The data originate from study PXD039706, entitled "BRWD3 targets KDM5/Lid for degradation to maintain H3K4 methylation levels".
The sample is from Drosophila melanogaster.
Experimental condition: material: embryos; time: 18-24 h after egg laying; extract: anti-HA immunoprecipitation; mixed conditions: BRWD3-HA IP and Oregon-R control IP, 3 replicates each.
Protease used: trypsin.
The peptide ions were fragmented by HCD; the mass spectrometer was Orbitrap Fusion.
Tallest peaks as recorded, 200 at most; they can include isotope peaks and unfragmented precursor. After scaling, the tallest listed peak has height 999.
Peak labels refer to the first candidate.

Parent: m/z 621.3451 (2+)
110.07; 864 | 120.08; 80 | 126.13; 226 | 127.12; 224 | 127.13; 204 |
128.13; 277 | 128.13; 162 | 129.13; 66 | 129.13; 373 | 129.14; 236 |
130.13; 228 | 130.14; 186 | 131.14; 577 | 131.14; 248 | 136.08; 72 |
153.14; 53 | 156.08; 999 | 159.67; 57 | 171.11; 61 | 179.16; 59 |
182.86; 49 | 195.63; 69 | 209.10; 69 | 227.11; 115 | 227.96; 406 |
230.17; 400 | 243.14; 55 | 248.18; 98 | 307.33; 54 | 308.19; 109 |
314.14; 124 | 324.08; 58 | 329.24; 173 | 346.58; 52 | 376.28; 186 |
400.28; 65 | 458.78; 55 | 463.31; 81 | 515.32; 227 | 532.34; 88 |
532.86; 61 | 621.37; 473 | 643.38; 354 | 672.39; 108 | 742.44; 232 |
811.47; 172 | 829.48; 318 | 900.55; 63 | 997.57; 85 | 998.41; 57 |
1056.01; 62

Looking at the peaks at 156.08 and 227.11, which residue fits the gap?
Gap: 71.03 | Match: alanine (A) | Residue mass: 71.04

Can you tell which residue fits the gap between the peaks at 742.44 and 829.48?
Subtraction gives 87.04, which matches the residue mass of serine (S) (87.03).

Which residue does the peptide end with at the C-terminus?
Histidine (H)

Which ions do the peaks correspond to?
110.07 (Imm-H), 126.13 (reporter), 127.12 (reporter), 127.13 (reporter), 128.13 (reporter), 128.13 (reporter), 129.13 (reporter), 129.13 (reporter), 129.14 (reporter), 130.13 (reporter), 130.14 (reporter), 131.14 (reporter), 131.14 (reporter), 156.08 (y1), 209.10 (y2-H2O), 227.11 (y2), 230.17 (tag ion), 314.14 (y3), 329.24 (b1), 515.32 (b2), 643.38 (b3), 742.44 (b4), 811.47 (b5-H2O), 829.48 (b5), 997.57 (b7-H2O)

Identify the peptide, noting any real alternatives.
{"[TMT6plex]-VWQVSVSAH": "secure"}

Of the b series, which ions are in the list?
b1, b2, b3, b4 and b5.

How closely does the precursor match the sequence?
Error -0.9 ppm vs. calculated m/z 621.3456.

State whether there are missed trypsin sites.
Count: 0.

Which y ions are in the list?
y1, y2 and y3.